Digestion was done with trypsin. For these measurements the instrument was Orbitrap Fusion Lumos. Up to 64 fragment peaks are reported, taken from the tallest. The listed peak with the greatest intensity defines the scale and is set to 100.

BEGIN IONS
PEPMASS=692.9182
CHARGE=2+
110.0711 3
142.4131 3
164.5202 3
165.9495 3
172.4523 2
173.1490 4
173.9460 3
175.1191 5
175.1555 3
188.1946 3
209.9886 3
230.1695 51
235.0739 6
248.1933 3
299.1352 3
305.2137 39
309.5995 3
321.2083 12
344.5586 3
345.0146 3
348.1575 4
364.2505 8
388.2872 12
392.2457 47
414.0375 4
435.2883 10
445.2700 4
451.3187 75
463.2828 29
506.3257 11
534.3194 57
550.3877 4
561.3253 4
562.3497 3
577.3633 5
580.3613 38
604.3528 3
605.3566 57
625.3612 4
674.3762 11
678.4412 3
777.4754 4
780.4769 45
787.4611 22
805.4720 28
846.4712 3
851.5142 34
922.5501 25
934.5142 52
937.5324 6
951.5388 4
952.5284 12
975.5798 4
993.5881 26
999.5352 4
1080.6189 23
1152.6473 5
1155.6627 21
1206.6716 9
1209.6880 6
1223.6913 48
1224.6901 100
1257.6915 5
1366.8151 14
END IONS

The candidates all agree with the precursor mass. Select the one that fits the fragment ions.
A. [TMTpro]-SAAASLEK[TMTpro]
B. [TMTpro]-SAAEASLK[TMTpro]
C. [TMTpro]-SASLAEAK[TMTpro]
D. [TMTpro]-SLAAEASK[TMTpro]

(A)

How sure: secure, 99%
Fragment ions:
305.2137: whole tag
364.2505: a1
392.2457: b1
435.2883: a2
445.2700: b2-18
451.3187: y1
463.2828: b2
506.3257: a3
534.3194: b3
562.3497: y2-18
577.3633: a4
580.3613: y2
605.3566: b4
674.3762: b5-18
777.4754: a6
780.4769: y4
787.4611: b6-18
805.4720: b6
851.5142: y5
922.5501: y6
934.5142: b7
975.5798: y7-18
993.5881: y7